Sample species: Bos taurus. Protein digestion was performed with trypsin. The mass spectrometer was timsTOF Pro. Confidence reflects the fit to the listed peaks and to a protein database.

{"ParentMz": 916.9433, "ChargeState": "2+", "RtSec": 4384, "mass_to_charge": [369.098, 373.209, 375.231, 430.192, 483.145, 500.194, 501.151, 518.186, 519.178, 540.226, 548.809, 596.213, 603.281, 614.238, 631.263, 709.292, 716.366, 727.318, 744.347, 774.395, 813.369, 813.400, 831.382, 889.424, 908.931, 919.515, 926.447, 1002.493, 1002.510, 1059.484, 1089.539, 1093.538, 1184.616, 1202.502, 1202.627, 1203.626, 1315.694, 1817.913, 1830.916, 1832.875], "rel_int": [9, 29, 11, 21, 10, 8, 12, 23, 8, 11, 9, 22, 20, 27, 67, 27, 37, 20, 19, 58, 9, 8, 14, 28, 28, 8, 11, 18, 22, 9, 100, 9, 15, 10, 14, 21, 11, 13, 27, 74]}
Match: NSDSNLLSLDGLDNEVK
Estimated probability: 90%
PTMs: none
Molecular formula: C75H125N21O32
Calculated mass: 1831.8800 Da
Share of listed intensity explained: 63%
Bonds covered: 7 of 16
Taxon: Bos taurus
Stretches of unproven order: N1-N5, G11-N14, E15-K17
Ions assigned:
- 375.231: y3
- 430.192: int. DSNL
- 501.151: b5-NH3
- 518.186: b5
- 614.238: b6-NH3
- 631.263: b6
- 727.318: b7-NH3
- 744.347: b7
- 774.395: y7
- 813.369: b8-H2O
- 831.382: b8
- 889.424: y8
- 926.447: b9-H2O
- 1002.510: y9
- 1059.484: b10
- 1089.539: y10
- 1184.616: y11-H2O
- 1202.627: y11
- 1315.694: y12
- 1832.875: precursor